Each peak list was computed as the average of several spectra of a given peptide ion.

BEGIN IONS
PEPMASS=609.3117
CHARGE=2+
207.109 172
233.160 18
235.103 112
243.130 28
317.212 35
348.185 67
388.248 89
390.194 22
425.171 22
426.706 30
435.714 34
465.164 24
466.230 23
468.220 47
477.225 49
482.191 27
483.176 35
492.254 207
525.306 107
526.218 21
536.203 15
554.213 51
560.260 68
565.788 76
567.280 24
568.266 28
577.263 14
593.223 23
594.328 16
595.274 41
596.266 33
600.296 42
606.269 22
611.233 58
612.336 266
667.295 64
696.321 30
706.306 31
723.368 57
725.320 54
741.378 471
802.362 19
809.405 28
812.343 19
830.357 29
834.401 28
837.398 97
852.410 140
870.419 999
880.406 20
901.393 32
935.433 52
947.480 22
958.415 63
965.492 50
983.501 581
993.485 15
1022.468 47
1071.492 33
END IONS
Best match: SFIEESHAGIK
Estimated confidence: almost certain, 99%
Mods: none; Chemical formula: C54H84N14O18; Theoretical neutral mass: 1216.6088 Da; Intensity explained: 80%; Bond coverage: 10 of 10; Residues whose order the peaks leave open: none
Marked peaks:
ion	m/z
a2	207.109
b2	235.103
internal-IE	243.130
y3	317.212
b3	348.185
y4	388.248
internal-FIE	390.194
internal-ESHA	425.171
y8-H2O++	426.706
y8++	435.714
b4	477.225
internal-EESH	483.176
y9++	492.254
y5	525.306
y10++	565.788
y6-H2O	594.328
precursor-H2O++	600.296
b5	606.269
y6	612.336
y7-H2O	723.368
y7	741.378
a7	802.362
b7-H2O	812.343
b7	830.357
y8-H2O	852.410
y8	870.419
b8	901.393
b9	958.415
y9-H2O	965.492
y9	983.501
b10	1071.492

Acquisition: Biological source: Zea mays. Fragmented by CID.